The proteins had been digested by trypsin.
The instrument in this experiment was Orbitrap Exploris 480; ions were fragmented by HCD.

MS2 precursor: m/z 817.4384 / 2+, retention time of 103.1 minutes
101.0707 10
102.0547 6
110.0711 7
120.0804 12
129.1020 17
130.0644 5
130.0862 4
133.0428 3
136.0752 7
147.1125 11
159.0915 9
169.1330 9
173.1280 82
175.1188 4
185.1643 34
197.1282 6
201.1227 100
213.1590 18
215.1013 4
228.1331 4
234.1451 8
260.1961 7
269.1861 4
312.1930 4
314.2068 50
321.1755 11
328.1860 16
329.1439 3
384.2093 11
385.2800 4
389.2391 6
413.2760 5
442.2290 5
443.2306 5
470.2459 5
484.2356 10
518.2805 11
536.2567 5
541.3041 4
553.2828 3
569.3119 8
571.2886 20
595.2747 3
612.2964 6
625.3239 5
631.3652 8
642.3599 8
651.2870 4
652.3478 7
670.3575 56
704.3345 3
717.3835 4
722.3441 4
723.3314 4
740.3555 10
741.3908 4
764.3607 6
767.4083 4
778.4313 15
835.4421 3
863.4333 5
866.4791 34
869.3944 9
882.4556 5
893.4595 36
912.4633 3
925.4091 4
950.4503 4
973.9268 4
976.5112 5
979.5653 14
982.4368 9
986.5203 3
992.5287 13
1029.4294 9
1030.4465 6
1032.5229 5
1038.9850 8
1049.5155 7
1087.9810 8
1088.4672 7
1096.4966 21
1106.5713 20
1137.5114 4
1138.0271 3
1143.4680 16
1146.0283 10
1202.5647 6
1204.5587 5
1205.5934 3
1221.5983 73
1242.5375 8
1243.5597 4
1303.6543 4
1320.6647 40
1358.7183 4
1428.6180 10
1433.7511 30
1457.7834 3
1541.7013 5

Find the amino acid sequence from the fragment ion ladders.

With a charge of 2+, the precursor at m/z 817.4384 amounts to 1632.862 Da as a neutral molecule.

y series | from C-terminus | start H2O + H+ (19.018):
y1 147.1125: +128.0947 = K
y2 260.1961: +113.0836 = L/I
y3 389.2391: +129.0430 = E
y4 518.2805: +129.0414 = E
y5 631.3652: +113.0847 = L/I
y6 778.4313: +147.0661 = F
y7 893.4595: +115.0282 = D
y8 992.5287: +99.0692 = V
y9 1106.5713: +114.0426 = N
y10 1221.5983: +115.0270 = D
y11 1320.6647: +99.0664 = V
y12 1433.7511: +113.0864 = L/I
From the final y ion to the full peptide (MH+): 200.12 = a gap consistent with L/I + S, or T + V

b ions, from the N-terminus, starting at a proton (1.007):
b2 201.1227: +200.1154 = a gap consistent with L/I + S, or T + V
b3 314.2068: +113.0841 = L/I
b4 413.2760: +99.0692 = V

Reading, N- to C-terminus: [200.1154 Da]LVDNVDFLEELK (unresolved stretches are given as masses). L is written for L/I.

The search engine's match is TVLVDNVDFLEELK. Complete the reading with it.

TV accounts for the 200.1154 gap (calc. 200.116).
Peptide mass: 1632.861 Da (calculated).

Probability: 99%
Annotated peaks:
mz,ion
201.1227,b2
173.1280,a2
1221.5983,y10
314.2068,b3
1320.6647,y11
893.4595,y7
185.1643,internal VL-CO
1433.7511,y12
1106.5713,y9
213.1590,internal VL
129.1020,y1-H2O
328.1860,internal LVD
778.4313,y6
992.5287,y8
120.0804,immonium F
518.2805,y4
147.1125,y1
631.3652,y5
260.1961,y2
102.0547,immonium E
389.2391,y3
625.3239,b6-NH3
413.2760,b4
442.2290,internal LVDN
215.1013,internal VD
130.0862,y1-NH3
717.3835,y12^2
385.2800,a4
329.1439,internal VDN